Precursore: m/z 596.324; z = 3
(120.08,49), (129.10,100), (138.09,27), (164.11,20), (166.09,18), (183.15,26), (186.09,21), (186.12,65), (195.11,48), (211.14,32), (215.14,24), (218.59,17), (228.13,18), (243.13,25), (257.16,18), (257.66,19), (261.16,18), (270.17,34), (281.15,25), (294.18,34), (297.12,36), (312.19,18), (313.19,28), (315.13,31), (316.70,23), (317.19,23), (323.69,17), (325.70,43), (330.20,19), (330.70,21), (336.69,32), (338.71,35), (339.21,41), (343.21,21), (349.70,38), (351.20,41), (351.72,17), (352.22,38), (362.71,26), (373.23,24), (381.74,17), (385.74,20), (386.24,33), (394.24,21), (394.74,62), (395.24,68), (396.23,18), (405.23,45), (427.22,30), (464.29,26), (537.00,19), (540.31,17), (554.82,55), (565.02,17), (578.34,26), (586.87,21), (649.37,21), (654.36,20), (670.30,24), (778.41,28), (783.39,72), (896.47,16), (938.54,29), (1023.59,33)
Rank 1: LPITDNELIEANLGKF
Confidence: confident
Modifications: none; Termini: one end was not made by the enzyme
Marked peaks:
(120.08,49) F immonium, (129.10,100) ?, (138.09,27) ?, (164.11,20) ?, (166.09,18) y1, (183.15,26) a2, (186.09,21) ?, (186.12,65) ?, (195.11,48) ?, (211.14,32) b2, (215.14,24) ?, (218.59,17) ?, (228.13,18) ?, (243.13,25) ?, (257.16,18) ?, (257.66,19) ?, (261.16,18) ?, (270.17,34) ?, (281.15,25) y5-NH3 2+, (294.18,34) y2, (297.12,36) internal EAN-H2O, (312.19,18) internal PIT, (313.19,28) ?, (315.13,31) internal EAN, (316.70,23) ?, (317.19,23) ?, (323.69,17) ?, (325.70,43) ?, (330.20,19) ?, (330.70,21) ?, (336.69,32) ?, (338.71,35) ?, (339.21,41) ?, (343.21,21) ?, (349.70,38) ?, (351.20,41) y3, (351.72,17) ?, (352.22,38) ?, (362.71,26) ?, (373.23,24) ?, (381.74,17) ?, (385.74,20) ?, (386.24,33) ?, (394.24,21) ?, (394.74,62) ?, (395.24,68) ?, (396.23,18) ?, (405.23,45) ?, (427.22,30) internal PITD, (464.29,26) y4, (537.00,19) ?, (540.31,17) b5, (554.82,55) ?, (565.02,17) ?, (578.34,26) ?, (586.87,21) ?, (649.37,21) y6, (654.36,20) ?, (670.30,24) internal PITDNE, (778.41,28) y7, (783.39,72) b7, (896.47,16) b8, (938.54,29) ?, (1023.59,33) ?

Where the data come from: The protease here was trypsin. Analysis was carried out on Q Exactive.